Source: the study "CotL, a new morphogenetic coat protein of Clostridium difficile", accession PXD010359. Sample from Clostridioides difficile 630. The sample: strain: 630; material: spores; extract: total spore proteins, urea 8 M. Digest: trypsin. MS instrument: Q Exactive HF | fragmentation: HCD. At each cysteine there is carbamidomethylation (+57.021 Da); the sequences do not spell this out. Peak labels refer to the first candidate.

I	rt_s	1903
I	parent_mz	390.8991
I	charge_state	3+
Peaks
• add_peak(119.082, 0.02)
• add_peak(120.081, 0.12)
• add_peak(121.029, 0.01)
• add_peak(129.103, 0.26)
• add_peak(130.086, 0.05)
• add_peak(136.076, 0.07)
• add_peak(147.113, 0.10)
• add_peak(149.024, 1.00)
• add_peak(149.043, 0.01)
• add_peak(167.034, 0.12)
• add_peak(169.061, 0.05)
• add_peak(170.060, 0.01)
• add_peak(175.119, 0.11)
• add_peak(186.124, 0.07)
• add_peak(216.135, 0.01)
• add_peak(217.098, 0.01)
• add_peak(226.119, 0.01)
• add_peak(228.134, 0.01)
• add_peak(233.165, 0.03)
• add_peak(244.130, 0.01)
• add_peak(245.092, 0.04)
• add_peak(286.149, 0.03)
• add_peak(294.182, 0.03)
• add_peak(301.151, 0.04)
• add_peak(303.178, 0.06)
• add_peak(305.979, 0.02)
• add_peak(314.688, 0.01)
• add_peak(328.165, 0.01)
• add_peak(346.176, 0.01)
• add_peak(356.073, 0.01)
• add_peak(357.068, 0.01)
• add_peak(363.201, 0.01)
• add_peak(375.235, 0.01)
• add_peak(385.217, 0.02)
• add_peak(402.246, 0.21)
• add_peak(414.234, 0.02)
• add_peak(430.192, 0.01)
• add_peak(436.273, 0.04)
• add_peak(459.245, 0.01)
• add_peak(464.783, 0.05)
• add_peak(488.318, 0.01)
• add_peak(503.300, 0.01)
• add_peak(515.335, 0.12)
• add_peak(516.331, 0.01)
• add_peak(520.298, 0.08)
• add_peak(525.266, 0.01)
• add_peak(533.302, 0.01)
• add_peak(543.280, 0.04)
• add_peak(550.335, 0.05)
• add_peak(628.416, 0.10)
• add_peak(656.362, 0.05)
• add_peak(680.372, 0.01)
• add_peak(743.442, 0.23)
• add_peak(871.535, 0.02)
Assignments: 175.119 y1 +R, 303.178 y2 +Q, 402.246 y3 +V, 515.335 y4 +I, 628.416 y5 +I, 743.442 y6 +D, 871.535 y7 +K, 436.273 y7²⁺, 464.783 y8²⁺ +G, 543.280 b5, 656.362 b6 +I, 286.149 y2-NH3, 520.298 y9-H2O²⁺, 525.266 b5-H2O, 301.151 int(GKD), 414.234 int(GKDI), 430.192 int(EGKD)
Peptide: IEGKDIIVQR
Conf.: 0.99
Elemental formula: C51H91N15O16; Precursor error: -1.2 ppm; Cleavages seen: 8 of 9; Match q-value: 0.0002; Protein match: Electron transfer flavoprotein small subunit (etfB1, Q188I4); Protein's organism: Clostridioides difficile; Stretches of unproven order: I1-E2